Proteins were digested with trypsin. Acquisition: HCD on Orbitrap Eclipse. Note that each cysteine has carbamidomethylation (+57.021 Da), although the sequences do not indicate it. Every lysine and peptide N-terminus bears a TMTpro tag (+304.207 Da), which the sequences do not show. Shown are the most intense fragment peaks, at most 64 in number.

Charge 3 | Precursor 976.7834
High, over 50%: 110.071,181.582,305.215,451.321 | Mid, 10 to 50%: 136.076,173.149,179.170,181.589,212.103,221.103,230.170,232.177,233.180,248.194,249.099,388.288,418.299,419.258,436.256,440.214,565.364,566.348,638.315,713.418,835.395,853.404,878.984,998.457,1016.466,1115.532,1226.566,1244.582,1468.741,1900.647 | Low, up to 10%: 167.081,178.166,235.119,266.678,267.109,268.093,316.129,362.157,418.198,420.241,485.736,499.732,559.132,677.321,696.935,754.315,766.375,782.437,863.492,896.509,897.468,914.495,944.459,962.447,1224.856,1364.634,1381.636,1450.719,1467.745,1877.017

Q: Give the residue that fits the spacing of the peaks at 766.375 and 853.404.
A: Taking the difference yields 87.029, in agreement with serine (S), residue mass 87.032.

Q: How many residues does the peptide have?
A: The peptide is 19 residues long.

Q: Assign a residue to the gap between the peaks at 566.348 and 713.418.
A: The step is 147.070; phenylalanine (F) has residue mass 147.068 and matches it.

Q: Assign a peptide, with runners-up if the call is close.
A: MSDQSYVEHPNIDNNS(+79.97)FDK
P(correct): 98%
Runners-up: none

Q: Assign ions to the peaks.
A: 110.071 -> Imm-H, 136.076 -> Imm-Y, 212.103 -> int(PN), 235.119 -> int(HP), 249.099 -> int(EH-H2O), 267.109 -> int(EH), 305.215 -> cleaved tag, 436.256 -> b1, 440.214 -> int(PNID), 451.321 -> y1, 566.348 -> y2, 638.315 -> b3, 713.418 -> y3, 766.375 -> b4, 782.437 -> y4-H3PO4, 835.395 -> b5-H2O, 853.404 -> b5, 998.457 -> b6-H2O, 1016.466 -> b6, 1115.532 -> b7, 1226.566 -> b8-H2O, 1244.582 -> b8, 1381.636 -> b9